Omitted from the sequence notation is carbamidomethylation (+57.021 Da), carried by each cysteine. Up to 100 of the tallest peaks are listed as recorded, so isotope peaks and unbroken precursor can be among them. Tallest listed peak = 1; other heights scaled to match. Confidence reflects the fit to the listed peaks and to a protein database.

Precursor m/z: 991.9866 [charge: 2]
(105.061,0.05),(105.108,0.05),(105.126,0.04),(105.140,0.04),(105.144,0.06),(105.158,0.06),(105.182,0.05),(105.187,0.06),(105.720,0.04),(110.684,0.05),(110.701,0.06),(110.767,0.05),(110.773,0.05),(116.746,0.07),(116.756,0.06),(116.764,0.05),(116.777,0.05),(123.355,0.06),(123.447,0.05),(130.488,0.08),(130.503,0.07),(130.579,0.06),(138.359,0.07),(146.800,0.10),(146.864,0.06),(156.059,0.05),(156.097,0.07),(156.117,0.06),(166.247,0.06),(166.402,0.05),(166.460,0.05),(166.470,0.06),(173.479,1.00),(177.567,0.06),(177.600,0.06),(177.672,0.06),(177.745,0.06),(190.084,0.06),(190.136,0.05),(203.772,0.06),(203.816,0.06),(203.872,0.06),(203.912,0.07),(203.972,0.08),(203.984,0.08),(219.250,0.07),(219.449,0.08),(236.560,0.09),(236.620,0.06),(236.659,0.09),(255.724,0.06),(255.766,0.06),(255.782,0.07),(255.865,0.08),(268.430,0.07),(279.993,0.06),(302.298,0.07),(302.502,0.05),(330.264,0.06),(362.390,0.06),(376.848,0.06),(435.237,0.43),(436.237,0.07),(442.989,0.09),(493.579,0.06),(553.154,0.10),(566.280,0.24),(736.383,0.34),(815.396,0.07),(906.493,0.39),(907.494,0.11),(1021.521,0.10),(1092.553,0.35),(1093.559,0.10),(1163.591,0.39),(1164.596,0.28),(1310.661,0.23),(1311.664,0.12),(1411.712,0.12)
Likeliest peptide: LEQGGSTFAADGIGIMPYR
Match confidence: almost certain, 99%
Molecular formula: C87H135N23O28S
Calculated monoisotopic mass: 1981.9568 Da
Bond coverage: 9 of 18
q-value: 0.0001
From protein: Cytochrome c family protein (DVU_2483, Q728W9)
Organism: Nitratidesulfovibrio vulgaris
Observed mass: 1981.959 Da
Order not fixed by the main ion series: L1-S6, G12-I13, G14-I15, P17-R19
Labelled peaks:
m/z 435.237: y3
m/z 436.237: y3 iso1
m/z 566.280: y4
m/z 736.383: y6
m/z 906.493: y8
m/z 907.494: y8 iso1
m/z 1021.521: y9
m/z 1092.553: y10
m/z 1093.559: y10 iso1
m/z 1163.591: y11
m/z 1164.596: y11 iso1
m/z 1310.661: y12
m/z 1311.664: y12 iso1
m/z 1411.712: y13

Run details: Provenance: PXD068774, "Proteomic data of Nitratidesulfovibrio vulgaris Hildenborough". Species of origin: Nitratidesulfovibrio vulgaris str. Hildenborough. Experimental condition: strain: Hildenborough DSM 644; material: whole cell pellet; treatment: no sulfamethoxazole; dose: 0 µM; medium: hydrogen, acetate, sulfate; time: day 31, late stationary phase; extract: tryptic digest of crude extract. enzyme=trypsin. Instrument = Orbitrap Fusion; fragmentation = HCD.